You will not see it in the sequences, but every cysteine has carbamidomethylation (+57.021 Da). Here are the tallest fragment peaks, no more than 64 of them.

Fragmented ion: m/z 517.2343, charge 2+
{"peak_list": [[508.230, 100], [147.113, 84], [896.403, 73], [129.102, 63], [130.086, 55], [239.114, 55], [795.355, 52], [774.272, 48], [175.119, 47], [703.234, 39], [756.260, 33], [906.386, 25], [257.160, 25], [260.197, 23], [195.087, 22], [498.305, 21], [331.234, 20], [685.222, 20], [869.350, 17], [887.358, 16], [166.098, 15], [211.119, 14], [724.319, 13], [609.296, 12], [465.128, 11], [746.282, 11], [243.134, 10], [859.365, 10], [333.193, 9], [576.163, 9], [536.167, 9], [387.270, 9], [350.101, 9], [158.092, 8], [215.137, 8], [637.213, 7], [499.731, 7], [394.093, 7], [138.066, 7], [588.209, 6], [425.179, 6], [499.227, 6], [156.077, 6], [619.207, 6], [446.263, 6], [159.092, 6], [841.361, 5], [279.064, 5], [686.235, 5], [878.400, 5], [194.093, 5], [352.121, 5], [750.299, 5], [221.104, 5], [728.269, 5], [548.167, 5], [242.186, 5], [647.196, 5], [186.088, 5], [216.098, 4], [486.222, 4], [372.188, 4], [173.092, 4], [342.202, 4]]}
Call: HTADM(+31.99)DALK (confidence 90%)
Formula: C41H68N12O17S; Theoretical neutral mass: 1032.4546 Da; Bonds covered: 8 of 8; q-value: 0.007; Protein match: Apolipoprotein A-I (LOC127362115, A0A8P4GDQ8); Location: 150-158; Taxon: Dicentrarchus labrax
Peak annotations: 508.230 [parent-H2O++], 147.113 [y1], 896.403 [y8], 129.102 [y1-H2O], 130.086 [y1-NH3], 239.114 [b2], 795.355 [y7], 774.272 [b7], 703.234 [b6], 756.260 [b7-H2O], 260.197 [y2], 331.234 [y3], 685.222 [b6-H2O], 869.350 [b8-H2O], 887.358 [b8], 211.119 [a2], 724.319 [y6], 609.296 [y5], 465.128 [internal ADM(+31.99)D], 746.282 [a7], 859.365 [a8], 350.101 [internal ADM(+31.99)], 394.093 [internal DM(+31.99)D], 588.209 [b5], 425.179 [b4], 446.263 [y4], 279.064 [internal DM(+31.99)], 878.400 [y8-H2O], 352.121 [b6++], 221.104 [b2-H2O], 242.186 [y2-H2O], 173.092 [internal TA]

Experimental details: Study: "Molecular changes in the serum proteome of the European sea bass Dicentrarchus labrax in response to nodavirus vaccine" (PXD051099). Organism(s): Dicentrarchus labrax. Sample details: material: blood serum. Digestion was done with trypsin. These spectra were measured on Orbitrap Exploris 480.